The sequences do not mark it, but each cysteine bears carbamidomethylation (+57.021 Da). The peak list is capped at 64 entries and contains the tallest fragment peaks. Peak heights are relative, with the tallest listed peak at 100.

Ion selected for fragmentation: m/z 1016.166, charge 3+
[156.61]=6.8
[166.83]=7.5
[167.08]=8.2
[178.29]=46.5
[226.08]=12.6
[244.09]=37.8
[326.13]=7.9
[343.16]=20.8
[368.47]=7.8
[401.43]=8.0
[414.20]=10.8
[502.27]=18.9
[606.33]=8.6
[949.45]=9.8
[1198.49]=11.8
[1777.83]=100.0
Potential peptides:
1. NEVAILQNLHHPGVVNLECMFETPER (possible)
Peak labels:
ion	m/z
y4	502.27
y9	1198.49
y15	1777.83
b2	244.09
b3	343.16
b4	414.20
b2-H2O	226.08
b3-NH3	326.13

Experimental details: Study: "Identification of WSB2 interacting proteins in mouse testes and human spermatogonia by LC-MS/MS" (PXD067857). The study's record names Homo sapiens and Mus musculus. The sample: material: testis lysate; treatment: control IgG pull-down. The protease here was trypsin. Instrument | Orbitrap Fusion Lumos. These are deconvoluted peaks, so an ion of higher charge, the precursor included, can appear at its 1+ m/z.